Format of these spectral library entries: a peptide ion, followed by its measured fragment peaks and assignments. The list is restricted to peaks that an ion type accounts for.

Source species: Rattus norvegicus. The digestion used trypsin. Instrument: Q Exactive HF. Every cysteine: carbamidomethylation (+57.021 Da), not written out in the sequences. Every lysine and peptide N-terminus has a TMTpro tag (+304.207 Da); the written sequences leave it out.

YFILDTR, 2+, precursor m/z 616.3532
112.087 / 2 imm(R-NH3)
120.081 / 8 imm(F)
136.076 / 8 imm(Y)
158.092 / 4 y1-NH3
175.119 / 13 y1
259.140 / 6 y2-NH3
276.167 / 100 y2
305.214 / 10 whole tag
374.167 / 2 y3-NH3
440.283 / 6 a1
468.278 / 12 b1
587.352 / 3 a2
700.435 / 2 a3
728.431 / 12 b3
764.430 / 4 y6
841.514 / 4 b4
956.541 / 25 b5
1231.699 / 31 p
Certainty: almost certain

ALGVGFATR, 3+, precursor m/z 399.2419
112.087 / 2 imm(R-NH3)
120.081 / 39 imm(F)
145.097 / 2 internal-AT-CO
157.097 / 2 internal-GV
158.092 / 7 y1-NH3
173.092 / 4 internal-AT
175.119 / 17 y1
177.102 / 21 internal-GF-CO
191.118 / 2 internal-FA-CO
205.097 / 8 internal-GF
219.113 / 1 internal-FA
247.640 / 1 y4(2+)
259.140 / 10 y2-NH3
276.134 / 4 internal-GFA
276.167 / 8 y2
305.214 / 6 whole tag
329.193 / 2 y3-H2O
330.177 / 6 y3-NH3
347.204 / 36 y3
348.256 / 13 a1
376.251 / 47 b1
377.182 / 1 internal-GFAT
461.341 / 4 a2
477.244 / 1 y4-NH3
489.335 / 27 b2
494.272 / 15 y4
518.362 / 2 a3
533.283 / 1 y5-H2O
534.265 / 3 y5-NH3
546.357 / 100 b3
551.293 / 84 y5
617.430 / 5 a4
645.425 / 6 b4
650.362 / 4 y6
702.447 / 8 b5
707.383 / 8 y7
Certainty: almost certain

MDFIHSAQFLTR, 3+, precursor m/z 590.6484
110.071 / 100 imm(H)
120.081 / 27 imm(F)
158.092 / 3 y1-NH3
175.119 / 14 y1
215.139 / 3 internal-LT
225.098 / 5 internal-HS
259.140 / 4 y2-NH3
276.167 / 3 y2
287.135 / 3 internal-SAQ
305.214 / 5 whole tag
389.251 / 3 y3
434.203 / 3 internal-SAQF
436.255 / 6 b1
536.319 / 7 y4
551.282 / 54 b2
670.355 / 14 a3
698.350 / 66 b3
735.415 / 30 y6
783.440 / 13 a4
804.438 / 3 y7-H2O
805.425 / 3 y7-NH3
811.434 / 42 b4
822.447 / 87 y7
941.493 / 17 y8-H2O
948.493 / 6 b5
959.506 / 55 y8
1017.513 / 4 b6-H2O
1035.525 / 4 b6
1072.590 / 7 y9
1088.551 / 3 b7-H2O
1219.658 / 4 y10
1234.622 / 4 b8
1334.686 / 5 y11
Certainty: almost certain